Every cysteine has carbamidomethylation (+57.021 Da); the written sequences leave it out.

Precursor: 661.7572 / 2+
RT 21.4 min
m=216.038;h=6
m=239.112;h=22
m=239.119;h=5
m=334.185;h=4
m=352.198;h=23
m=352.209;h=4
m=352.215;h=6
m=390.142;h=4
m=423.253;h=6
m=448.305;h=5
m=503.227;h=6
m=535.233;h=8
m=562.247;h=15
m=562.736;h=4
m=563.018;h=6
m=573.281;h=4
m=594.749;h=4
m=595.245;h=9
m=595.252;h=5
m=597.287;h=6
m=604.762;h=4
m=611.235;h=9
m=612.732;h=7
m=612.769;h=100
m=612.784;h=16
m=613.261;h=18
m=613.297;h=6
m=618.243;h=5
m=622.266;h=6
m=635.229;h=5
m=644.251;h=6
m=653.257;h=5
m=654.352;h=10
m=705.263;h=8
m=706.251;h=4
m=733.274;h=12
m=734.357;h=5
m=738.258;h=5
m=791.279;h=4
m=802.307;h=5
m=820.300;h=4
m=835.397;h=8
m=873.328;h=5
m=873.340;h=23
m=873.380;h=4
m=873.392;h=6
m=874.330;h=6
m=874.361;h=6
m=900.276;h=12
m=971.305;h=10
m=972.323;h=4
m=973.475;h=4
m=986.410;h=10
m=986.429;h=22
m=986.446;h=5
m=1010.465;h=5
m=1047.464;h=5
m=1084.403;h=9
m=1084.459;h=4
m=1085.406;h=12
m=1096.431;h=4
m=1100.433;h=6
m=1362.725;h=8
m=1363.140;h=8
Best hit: THLAS[Phospho]DDLY[Phospho]K
ID confidence: 99%
Other contenders: none close
Chemical formula: C51H81N13O24P2
Theoretical neutral mass: 1321.4993 Da
Mass error: +0.4 ppm
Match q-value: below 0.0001
Organism: Homo sapiens
Peak identities: 239.112 (b2); 334.185 (b3-H2O); 352.198 (b3); 390.142 (y2); 503.227 (y3); 562.247 (y9-H3PO4++); 611.235 (y9++); 612.769 (precursor-H3PO4++); 618.243 (y4); 705.263 (b6); 733.274 (y5); 802.307 (y6-H3PO4); 820.300 (b7); 835.397 (b8-H3PO4); 873.340 (y7-H3PO4); 900.276 (y6); 971.305 (y7); 986.429 (y8-H3PO4); 1084.403 (y8); 1085.406 (y8 13C)

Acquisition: The sample is from Homo sapiens. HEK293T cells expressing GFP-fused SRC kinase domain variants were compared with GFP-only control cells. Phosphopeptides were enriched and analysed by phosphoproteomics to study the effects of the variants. Experimental condition: strain: HEK293T; material: cell lysate; extract: TiO2 phosphopeptide enrichment. Proteins were proteolysed with trypsin.